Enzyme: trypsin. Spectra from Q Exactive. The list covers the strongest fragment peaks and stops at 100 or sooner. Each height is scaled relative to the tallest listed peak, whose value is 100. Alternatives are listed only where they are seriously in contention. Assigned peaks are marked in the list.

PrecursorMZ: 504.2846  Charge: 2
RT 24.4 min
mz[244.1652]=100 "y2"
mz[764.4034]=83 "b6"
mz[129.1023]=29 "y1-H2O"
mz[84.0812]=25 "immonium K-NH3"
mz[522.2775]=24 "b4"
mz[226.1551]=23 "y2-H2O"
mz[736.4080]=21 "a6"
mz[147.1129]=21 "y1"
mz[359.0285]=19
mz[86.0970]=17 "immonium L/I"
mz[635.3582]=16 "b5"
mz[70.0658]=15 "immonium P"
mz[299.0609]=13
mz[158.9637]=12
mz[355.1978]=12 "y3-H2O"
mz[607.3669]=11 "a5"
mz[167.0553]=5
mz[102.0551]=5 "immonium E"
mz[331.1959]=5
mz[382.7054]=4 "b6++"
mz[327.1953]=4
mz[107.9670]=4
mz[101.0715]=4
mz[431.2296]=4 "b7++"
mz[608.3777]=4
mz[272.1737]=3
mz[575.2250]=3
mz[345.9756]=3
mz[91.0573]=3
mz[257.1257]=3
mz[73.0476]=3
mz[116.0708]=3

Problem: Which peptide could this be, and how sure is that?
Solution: VREHIEPK
Confidence: 95%